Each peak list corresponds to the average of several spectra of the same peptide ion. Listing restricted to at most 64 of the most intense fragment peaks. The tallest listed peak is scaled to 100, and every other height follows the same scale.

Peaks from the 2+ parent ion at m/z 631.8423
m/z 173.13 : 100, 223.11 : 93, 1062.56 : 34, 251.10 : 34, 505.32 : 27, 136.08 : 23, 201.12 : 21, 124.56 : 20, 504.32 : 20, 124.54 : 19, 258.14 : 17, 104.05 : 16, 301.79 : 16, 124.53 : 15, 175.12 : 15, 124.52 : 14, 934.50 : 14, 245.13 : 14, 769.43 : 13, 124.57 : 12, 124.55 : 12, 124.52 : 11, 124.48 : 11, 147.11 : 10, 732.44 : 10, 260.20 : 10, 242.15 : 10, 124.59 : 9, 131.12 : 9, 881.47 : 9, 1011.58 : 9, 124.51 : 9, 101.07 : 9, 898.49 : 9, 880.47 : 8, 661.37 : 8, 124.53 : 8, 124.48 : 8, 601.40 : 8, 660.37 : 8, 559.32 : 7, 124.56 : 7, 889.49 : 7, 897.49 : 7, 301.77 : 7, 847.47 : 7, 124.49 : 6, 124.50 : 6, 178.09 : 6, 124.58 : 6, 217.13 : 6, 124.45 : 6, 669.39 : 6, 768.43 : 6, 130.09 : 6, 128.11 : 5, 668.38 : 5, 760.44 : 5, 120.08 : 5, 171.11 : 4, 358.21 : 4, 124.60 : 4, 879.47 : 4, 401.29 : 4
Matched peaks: 175.12 is y1 +R | 401.29 is y3 +LL | 601.40 is y5 +TV | 732.44 is y6 +M | 847.47 is y7 +D | 934.50 is y8 +S | 1062.56 is y10 +GA | 201.12 is b2 +SI | 258.14 is b3 +G | 358.21 is y6-17^2+ | 173.13 is a2 | 242.15 is internal IGA | 104.05 is M immonium
Best candidate: SIGASDMTVLLR (99%)
Modified residues: none | Chemical formula: C53H95N15O18S | Intensity explained: 30% | Cleavages seen: 8 of 11 | Protein: Glutathione transport system permease protein GsiD (gsiD, P75799) | Residues whose order the peaks leave open: S1-I2, T8-V9

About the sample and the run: organism=Escherichia coli. The peptide ions were fragmented by HCD.